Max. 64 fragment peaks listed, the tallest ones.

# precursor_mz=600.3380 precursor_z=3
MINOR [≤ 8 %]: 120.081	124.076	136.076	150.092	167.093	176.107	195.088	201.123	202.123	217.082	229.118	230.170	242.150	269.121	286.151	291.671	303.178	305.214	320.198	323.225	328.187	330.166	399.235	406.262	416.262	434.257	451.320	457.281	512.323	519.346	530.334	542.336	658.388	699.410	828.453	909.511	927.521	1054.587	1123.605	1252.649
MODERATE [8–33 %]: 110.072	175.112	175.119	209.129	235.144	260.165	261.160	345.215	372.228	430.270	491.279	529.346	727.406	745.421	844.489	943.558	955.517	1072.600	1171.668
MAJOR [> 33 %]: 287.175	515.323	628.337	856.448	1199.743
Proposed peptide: (+304.21)-EGHVEVVSELIQR 99%
Explained intensity: 59% | Backbone bonds with an ion: 12 of 12 | Measured neutral mass: 1797.992 Da
Labelled peaks:
- imm(H), 110.072
- int. GH-CO, 167.093
- y1, 175.119
- int. GH, 195.088
- int. VE-CO, 201.123
- int. SE, 217.082
- int. VE, 229.118
- int. IQ, 242.150
- y2-NH3, 286.151
- y2, 303.178
- cleaved tag, 305.214
- int. VEV, 328.187
- int. SEL, 330.166
- y3-NH3, 399.235
- a1, 406.262
- y3, 416.262
- b1, 434.257
- b2, 491.279
- y4-NH3, 512.323
- y4, 529.346
- b3, 628.337
- y5, 658.388
- a4, 699.410
- b4, 727.406
- y6, 745.421
- a5, 828.453
- y7, 844.489
- b5, 856.448
- a6, 927.521
- y8, 943.558
- b6, 955.517
- b7, 1054.587
- y9, 1072.600
- b8-H2O, 1123.605
- y10, 1171.668
- b9-H2O, 1252.649

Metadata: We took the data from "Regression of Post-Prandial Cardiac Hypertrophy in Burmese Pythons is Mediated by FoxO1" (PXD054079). Taxonomy: Python bivittatus. The sample: material: heart ventricle tissue; mixed: pooled feeding timepoints (TMT multiplex). Cleaved with trypsin. Instrument: Q Exactive HF-X. Peaks come from MaxQuant's processed lists, in which most multiply charged fragments are given as 1+.